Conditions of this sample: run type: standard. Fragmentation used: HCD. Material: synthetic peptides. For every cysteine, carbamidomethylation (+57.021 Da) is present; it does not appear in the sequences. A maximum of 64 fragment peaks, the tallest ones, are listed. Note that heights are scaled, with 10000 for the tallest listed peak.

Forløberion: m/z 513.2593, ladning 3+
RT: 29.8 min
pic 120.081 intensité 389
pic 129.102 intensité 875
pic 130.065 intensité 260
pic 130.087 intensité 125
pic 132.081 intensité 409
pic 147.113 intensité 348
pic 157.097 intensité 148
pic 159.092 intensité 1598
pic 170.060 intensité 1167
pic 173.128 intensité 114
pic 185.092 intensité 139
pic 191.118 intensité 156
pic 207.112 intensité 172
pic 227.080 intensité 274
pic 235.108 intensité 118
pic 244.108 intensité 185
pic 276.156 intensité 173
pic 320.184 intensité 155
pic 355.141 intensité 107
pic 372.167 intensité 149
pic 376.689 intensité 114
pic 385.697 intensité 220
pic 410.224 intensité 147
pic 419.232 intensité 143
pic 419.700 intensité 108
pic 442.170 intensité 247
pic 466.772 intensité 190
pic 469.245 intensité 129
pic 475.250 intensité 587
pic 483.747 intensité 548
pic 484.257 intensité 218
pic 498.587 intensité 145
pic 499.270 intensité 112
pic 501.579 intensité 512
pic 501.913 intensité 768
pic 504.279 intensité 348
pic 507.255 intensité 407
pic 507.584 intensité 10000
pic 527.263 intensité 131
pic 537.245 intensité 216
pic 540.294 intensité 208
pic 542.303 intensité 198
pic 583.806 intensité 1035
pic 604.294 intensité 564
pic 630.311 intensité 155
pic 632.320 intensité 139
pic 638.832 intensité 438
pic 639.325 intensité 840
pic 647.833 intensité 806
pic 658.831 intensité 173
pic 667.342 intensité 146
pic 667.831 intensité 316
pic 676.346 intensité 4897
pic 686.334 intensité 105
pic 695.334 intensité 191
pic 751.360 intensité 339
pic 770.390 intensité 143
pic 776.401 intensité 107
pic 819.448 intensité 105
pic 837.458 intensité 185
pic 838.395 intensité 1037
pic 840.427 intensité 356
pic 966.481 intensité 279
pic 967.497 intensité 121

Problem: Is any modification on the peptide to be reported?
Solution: None to report.

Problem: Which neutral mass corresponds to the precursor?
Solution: Neutral mass = 3 × (m/z − 1.00728) = 1536.756 Da.

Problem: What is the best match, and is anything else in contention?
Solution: WGQSIKSFEAQEK
Conf.: very strong, 99%

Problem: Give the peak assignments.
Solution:
120.081 → Imm-F
129.102 → y1-H2O+
130.087 → y1-NH3+
147.113 → y1+
159.092 → Imm-W
207.112 → internal SF-CO
235.108 → internal SF
244.108 → b2+
276.156 → y2+
355.141 → b3-NH3+
372.167 → b3+
385.697 → b7-NH3++
419.700 → y7++
442.170 → b4-NH3+
475.250 → y4+
483.747 → y8++
507.255 → p-H2O+++
507.584 → p-NH3+++
540.294 → y9++
583.806 → y10++
604.294 → y5+
638.832 → y11-H2O++
639.325 → y11-NH3++
647.833 → y11++
667.342 → y12-H2O++
667.831 → y12-NH3++
676.346 → y12++
751.360 → y6+
770.390 → b7-NH3+
838.395 → y7+
966.481 → y8+